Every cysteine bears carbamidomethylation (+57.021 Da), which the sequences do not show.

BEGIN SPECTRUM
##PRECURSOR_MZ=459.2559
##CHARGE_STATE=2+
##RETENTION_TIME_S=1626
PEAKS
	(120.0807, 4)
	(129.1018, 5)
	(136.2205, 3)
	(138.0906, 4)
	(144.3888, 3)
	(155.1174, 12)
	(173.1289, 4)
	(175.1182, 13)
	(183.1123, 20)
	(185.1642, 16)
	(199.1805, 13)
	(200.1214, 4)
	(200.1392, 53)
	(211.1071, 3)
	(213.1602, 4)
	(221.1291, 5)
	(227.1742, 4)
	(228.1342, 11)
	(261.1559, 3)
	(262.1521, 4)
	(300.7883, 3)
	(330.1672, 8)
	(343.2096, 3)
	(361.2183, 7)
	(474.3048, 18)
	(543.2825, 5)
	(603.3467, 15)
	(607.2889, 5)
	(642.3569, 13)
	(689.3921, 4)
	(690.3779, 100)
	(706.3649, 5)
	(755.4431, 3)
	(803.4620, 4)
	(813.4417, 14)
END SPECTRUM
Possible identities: {"NLSEIVSR": "high, 99%"}
Modifications: none
Chemical formula: C38H68N12O14
Calculated monoisotopic mass: 916.4978 Da
Error: -0.6 ppm
Stretches of unproven order: none
Peaks accounted for: 175.1182 [y1+]; 262.1521 [y2+]; 361.2183 [y3+]; 474.3048 [y4+]; 603.3467 [y5+]; 690.3779 [y6+]; 803.4620 [y7+]; 228.1342 [b2+]; 343.2096 [y3-H2O+]; 211.1071 [b2-NH3+]; 200.1392 [a2+]; 185.1642 [IV-CO internal]; 213.1602 [IV internal]; 330.1672 [LSE internal]

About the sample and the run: Protein cleavage by trypsin. Precursors were fragmented using HCD; instrument: Q Exactive HF.